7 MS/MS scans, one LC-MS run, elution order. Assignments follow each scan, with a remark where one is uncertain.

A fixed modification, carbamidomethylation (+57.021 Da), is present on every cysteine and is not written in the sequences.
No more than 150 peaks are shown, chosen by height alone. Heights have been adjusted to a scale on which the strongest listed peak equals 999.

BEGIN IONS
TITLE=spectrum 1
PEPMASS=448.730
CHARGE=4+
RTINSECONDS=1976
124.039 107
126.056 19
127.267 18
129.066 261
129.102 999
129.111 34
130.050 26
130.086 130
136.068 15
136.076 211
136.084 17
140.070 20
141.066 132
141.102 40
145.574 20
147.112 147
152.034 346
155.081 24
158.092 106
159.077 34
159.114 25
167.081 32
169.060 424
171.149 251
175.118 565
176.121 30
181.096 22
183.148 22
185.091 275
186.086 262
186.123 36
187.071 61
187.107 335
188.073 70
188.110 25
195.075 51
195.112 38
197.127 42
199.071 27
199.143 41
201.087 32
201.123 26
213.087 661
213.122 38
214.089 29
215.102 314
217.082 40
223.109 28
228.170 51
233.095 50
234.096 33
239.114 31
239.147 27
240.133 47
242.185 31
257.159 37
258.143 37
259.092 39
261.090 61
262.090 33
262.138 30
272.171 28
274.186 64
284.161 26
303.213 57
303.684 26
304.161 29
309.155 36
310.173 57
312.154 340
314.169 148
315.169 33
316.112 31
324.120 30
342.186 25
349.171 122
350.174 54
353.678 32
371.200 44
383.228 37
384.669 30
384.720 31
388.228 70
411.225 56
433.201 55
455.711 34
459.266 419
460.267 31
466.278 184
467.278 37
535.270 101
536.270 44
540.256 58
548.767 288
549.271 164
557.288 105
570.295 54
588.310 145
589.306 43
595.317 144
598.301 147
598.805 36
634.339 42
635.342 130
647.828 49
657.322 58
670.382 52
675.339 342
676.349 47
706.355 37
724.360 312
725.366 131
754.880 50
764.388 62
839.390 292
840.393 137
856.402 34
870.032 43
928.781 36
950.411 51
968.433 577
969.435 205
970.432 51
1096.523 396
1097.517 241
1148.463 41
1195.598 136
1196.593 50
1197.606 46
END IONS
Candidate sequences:
#1 GQPDVVVKEDEEYKR selected as M+1, very likely
Fragment ions: 175.118 is y1 +R | 303.213 is y2 +K | 466.278 is y3 +Y | 595.317 is y4 +E | 724.360 is y5 +E | 839.390 is y6 +D | 968.433 is y7 +E | 1096.523 is y8 +K | 548.767 is y8++ | 1195.598 is y9 +V | 598.301 is y9++ | 647.828 is y10++ +V | 754.880 is y12++ +DV | 186.086 is b2 +GQ | 706.355 is y5-H2O | 353.678 is y5-H2O++ | 950.411 is y7-H2O | 540.256 is y8-NH3++ | 169.060 is b2-NH3 | 158.092 is a2 | 312.154 is int. PDV | 314.169 is int. DVV | 411.225 is int. PDVV | 129.111 is immonium R | 136.076 is immonium Y | 176.121 is y1 13C | 467.278 is y3 13C | 549.271 is y8++ 13C | 598.805 is y9++ 13C | 725.366 is y5 13C | 840.393 is y6 13C | 969.435 is y7 13C | 970.432 is y7 13C2 | 1097.517 is y8 13C | 1196.593 is y9 13C | 1197.606 is y9 13C2

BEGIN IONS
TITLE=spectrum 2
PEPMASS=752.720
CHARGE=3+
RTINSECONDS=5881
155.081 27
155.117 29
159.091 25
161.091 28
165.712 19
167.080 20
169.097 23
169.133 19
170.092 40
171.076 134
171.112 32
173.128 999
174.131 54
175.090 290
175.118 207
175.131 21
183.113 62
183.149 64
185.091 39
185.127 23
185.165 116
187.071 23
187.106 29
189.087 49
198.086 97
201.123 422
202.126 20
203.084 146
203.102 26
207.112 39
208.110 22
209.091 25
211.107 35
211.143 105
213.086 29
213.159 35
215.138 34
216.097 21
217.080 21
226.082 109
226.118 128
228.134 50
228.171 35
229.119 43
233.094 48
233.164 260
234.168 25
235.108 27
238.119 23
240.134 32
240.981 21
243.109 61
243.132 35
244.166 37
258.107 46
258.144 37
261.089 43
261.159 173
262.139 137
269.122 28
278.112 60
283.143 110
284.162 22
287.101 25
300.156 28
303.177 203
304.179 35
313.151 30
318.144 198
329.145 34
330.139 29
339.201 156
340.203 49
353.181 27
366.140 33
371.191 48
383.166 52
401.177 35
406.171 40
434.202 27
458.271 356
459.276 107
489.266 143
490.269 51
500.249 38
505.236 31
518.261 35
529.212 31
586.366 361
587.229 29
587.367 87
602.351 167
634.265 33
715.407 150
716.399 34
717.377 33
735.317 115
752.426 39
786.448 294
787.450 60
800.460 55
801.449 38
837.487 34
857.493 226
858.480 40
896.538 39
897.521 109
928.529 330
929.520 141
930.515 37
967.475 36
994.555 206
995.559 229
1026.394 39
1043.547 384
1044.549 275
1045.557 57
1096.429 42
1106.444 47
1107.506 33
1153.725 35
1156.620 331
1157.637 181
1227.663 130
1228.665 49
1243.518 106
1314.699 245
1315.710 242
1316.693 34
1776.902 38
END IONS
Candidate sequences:
#1 TVTSFYNQSAIDAAAEKPSVR selected as M+1, very likely
Fragment ions: 175.118 is y1 +R | 458.271 is y4 +PSV | 586.366 is y5 +K | 715.407 is y6 +E | 786.448 is y7 +A | 1043.547 is y10 +DAA | 1156.620 is y11 +I | 1227.663 is y12 +A | 1314.699 is y13 +S | 201.123 is b2 +TV | 183.113 is b2-H2O | 284.162 is b3-H2O | 371.191 is b4-H2O | 518.261 is b5-H2O | 173.128 is a2 | 161.091 is int. TS-CO | 167.080 is int. PS-H2O | 169.097 is int. SV-H2O | 171.076 is int. TS-H2O | 185.091 is int. PS | 185.127 is int. AI | 187.071 is int. DA | 187.106 is int. SV | 189.087 is int. TS | 198.086 is int. QS-H2O | 207.112 is int. SF-CO | 216.097 is int. QS | 229.119 is int. ID | 235.108 is int. SF | 240.134 is int. EK-H2O | 243.109 is int. NQ | 258.107 is int. DAA | 258.144 is int. EK | 278.112 is int. YN | 300.156 is int. AID | 329.145 is int. DAAA | 330.139 is int. NQS | 401.177 is int. NQSA | 406.171 is int. YNQ | 174.131 is a2 13C | 202.126 is b2 13C | 459.276 is y4 13C | 587.367 is y5 13C | 787.450 is y7 13C | 1044.549 is y10 13C | 1045.557 is y10 13C2 | 1228.665 is y12 13C | 1315.710 is y13 13C

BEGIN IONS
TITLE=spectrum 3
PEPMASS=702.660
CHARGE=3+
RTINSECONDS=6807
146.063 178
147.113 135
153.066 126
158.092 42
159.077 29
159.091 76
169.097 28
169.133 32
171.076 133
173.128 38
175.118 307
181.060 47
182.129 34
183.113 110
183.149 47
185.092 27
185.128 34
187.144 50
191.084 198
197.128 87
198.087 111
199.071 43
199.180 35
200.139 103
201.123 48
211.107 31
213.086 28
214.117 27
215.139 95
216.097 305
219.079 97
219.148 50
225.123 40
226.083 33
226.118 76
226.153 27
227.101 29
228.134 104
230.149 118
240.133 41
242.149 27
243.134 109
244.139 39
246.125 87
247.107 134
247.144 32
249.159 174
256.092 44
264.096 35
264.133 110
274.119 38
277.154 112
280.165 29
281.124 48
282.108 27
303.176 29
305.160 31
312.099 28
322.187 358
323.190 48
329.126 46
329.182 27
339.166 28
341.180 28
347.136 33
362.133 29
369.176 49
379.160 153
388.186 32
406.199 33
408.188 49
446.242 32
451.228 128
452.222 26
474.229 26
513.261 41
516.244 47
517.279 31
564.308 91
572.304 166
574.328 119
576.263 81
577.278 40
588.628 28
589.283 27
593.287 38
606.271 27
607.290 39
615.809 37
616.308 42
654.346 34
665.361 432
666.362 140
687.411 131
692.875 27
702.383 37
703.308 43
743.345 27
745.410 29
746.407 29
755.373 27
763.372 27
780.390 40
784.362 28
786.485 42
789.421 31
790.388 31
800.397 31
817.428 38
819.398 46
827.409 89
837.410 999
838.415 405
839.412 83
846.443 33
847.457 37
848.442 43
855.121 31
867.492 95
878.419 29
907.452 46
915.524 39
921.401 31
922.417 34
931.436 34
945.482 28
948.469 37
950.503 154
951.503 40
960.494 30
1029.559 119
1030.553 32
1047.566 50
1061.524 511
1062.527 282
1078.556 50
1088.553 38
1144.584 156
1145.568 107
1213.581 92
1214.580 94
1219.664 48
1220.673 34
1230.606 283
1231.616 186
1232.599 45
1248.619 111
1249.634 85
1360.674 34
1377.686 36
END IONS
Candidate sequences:
#1 [+42.0106]-MSQYLESM[+15.9949]QIGDTIEFR, toss-up
#2 [+42.0106]-M[+15.9949]SQYLESMQIGDTIEFR, toss-up
Fragment ions for the first candidate: 175.118 is y1 +R | 322.187 is y2 +F | 451.228 is y3 +E | 226.118 is y3++ | 564.308 is y4 +I | 665.361 is y5 +T | 780.390 is y6 +D | 837.410 is y7 +G | 950.503 is y8 +I | 1078.556 is y9 +Q | 158.092 is y1-NH3 | 305.160 is y2-NH3 | 763.372 is y6-NH3 | 819.398 is y7-H2O | 1061.524 is y9-NH3 | 1248.619 is y11-CH4SO | 146.063 is a1 | 379.160 is int. SQY | 388.186 is int. YLE-H2O | 406.199 is int. YLE | 323.190 is y2 13C | 666.362 is y5 13C | 838.415 is y7 13C | 839.412 is y7 13C2 | 951.503 is y8 13C | 1062.527 is y9-NH3 13C

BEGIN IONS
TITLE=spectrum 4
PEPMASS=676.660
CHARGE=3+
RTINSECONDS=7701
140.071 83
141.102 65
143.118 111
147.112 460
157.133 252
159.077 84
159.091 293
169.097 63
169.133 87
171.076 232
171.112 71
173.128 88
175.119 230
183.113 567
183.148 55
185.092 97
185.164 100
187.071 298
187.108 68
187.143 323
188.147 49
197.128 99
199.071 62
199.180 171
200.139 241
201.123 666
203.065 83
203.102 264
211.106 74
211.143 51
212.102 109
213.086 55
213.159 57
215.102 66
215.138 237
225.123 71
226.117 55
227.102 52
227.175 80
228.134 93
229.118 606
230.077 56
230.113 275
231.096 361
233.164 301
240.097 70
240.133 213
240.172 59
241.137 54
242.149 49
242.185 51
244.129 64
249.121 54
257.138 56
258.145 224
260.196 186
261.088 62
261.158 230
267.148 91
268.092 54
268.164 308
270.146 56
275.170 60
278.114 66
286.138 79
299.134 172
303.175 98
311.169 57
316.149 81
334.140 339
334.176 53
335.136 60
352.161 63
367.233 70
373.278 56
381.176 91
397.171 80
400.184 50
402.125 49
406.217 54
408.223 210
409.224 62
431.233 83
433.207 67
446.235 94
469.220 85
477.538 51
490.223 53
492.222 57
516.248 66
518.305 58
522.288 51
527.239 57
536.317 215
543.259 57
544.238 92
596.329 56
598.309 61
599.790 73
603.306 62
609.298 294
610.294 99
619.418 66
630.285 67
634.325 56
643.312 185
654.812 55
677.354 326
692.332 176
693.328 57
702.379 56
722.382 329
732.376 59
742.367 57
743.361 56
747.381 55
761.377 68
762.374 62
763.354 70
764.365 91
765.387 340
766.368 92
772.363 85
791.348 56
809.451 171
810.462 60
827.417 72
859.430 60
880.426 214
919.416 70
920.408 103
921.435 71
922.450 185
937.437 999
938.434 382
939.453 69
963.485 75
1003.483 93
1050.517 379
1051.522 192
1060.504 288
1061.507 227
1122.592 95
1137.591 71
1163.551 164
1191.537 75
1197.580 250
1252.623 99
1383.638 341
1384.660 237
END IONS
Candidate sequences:
#1 LDSTQVGEFLGDNDKFNK selected as M+1, very likely
Fragment ions: 147.112 is y1 +K | 261.158 is y2 +N | 408.223 is y3 +F | 536.317 is y4 +K | 765.387 is y6 +ND | 880.426 is y7 +D | 937.437 is y8 +G | 469.220 is y8++ | 1050.517 is y9 +L | 1197.580 is y10 +F | 1383.638 is y12 +GE | 692.332 is y12++ | 229.118 is b2 +LD | 316.149 is b3 +S | 244.129 is y2-NH3 | 518.305 is y4-H2O | 634.325 is y5-NH3 | 747.381 is y6-H2O | 919.416 is y8-H2O | 920.408 is y8-NH3 | 654.812 is y11-H2O++ | 211.106 is b2-H2O | 527.239 is b5-H2O | 201.123 is a2 | 286.138 is int. VGE | 334.140 is int. GEF | 400.184 is int. LGDN | 402.125 is int. GDND | 433.207 is int. VGEF | 409.224 is y3 13C | 938.434 is y8 13C | 1051.522 is y9 13C

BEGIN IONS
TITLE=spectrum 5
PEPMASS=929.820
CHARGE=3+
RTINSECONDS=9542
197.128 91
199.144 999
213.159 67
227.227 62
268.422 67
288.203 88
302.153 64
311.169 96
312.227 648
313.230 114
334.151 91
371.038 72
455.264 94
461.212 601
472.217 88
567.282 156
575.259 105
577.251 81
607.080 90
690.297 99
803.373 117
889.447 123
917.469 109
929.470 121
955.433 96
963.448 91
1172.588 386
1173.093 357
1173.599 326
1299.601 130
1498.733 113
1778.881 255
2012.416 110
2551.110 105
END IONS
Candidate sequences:
#1 VVLMPVNAGQPLHASNIELLDNPGCK selected as M+1, very likely
Fragment ions: 461.212 is y4 | 575.259 is y5 +N | 803.373 is y7 +LD | 889.447 is y16++ | 1172.588 is y22++ | 199.144 is b2 +VV | 312.227 is b3 +L | 197.128 is int. PV | 213.159 is int. VL | 311.169 is int. PVN | 313.230 is b3 13C | 1173.093 is y22++ 13C | 1173.599 is y22++ 13C2

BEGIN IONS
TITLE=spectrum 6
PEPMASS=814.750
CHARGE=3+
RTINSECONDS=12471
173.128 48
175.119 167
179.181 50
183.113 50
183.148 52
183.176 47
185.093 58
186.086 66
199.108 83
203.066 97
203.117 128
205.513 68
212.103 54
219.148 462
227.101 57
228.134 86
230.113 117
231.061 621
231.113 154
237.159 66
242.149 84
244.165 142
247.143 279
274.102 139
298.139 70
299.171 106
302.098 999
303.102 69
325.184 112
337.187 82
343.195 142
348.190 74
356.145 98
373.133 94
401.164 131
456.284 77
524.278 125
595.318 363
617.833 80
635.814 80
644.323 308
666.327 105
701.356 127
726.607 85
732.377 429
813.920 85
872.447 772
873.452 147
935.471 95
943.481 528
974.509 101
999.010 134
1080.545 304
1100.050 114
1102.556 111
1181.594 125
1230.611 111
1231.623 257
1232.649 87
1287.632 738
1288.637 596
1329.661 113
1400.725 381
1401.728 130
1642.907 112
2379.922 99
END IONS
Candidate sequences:
#1 DDAVANLTQLIGGAQELHAYSVR selected as M+1, toss-up
#2 DDAVANLTQ[+0.9840]LIGGAQELHAYSVR, long shot
Fragment ions for the first candidate: 175.119 is y1 +R | 524.278 is y4 +YSV | 595.318 is y5 +A | 732.377 is y6 +H | 974.509 is y8 +EL | 1102.556 is y9 +Q | 1230.611 is y11 +GA | 1287.632 is y12 +G | 644.323 is y12++ | 1400.725 is y13 +I | 231.061 is b2 +DD | 302.098 is b3 +A | 401.164 is b4 +V | 635.814 is y12-NH3++ | 203.066 is a2 | 274.102 is a3 | 186.086 is int. AN | 212.103 is int. TQ-H2O | 228.134 is int. NL | 230.113 is int. TQ | 242.149 is int. QL | 299.171 is int. ANL | 325.184 is int. LTQ-H2O | 343.195 is int. LTQ | 456.284 is int. LTQL | 303.102 is b3 13C | 1231.623 is y11 13C | 1288.637 is y12 13C | 1401.728 is y13 13C

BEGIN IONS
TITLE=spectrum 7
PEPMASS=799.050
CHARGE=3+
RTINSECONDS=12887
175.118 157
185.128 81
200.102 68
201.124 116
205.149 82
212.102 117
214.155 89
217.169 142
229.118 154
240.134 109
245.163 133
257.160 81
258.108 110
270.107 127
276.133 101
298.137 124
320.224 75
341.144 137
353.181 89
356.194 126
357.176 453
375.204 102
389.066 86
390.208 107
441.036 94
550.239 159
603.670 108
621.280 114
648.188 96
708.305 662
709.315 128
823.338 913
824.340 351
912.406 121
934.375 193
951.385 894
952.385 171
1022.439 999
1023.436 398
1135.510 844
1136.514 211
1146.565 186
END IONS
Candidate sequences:
#1 VEQLFQVMN[+0.9840]GILAQDSACSQR, likely
#2 VEQLFQVMNGILAQDSACSQR selected as M+1, long shot
#3 VEQLFQ[+0.9840]VMNGILAQDSACSQR, long shot
Fragment ions for the first candidate: 175.118 is y1 +R | 390.208 is y3 +SQ | 550.239 is y4 +C | 621.280 is y5 +A | 708.305 is y6 +S | 823.338 is y7 +D | 951.385 is y8 +Q | 1022.439 is y9 +A | 1135.510 is y10 +L | 229.118 is b2 +VE | 357.176 is b3 +Q | 934.375 is y8-NH3 | 201.124 is a2 | 185.128 is int. LA | 200.102 is int. AQ | 258.108 is int. EQ | 276.133 is int. FQ | 375.204 is int. FQV | 709.315 is y6 13C | 824.340 is y7 13C | 952.385 is y8 13C | 1023.436 is y9 13C | 1136.514 is y10 13C

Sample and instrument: Species sampled: Homo sapiens. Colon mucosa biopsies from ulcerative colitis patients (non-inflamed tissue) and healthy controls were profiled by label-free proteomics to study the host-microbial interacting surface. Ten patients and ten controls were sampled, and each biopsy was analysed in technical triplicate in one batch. Sample details: material: colon mucosa biopsy (sigmoid); clinical group: healthy control; method: nanoLC C18, Q Exactive Plus, positive DDA, label-free. Protease used: trypsin. Precursors were fragmented using HCD.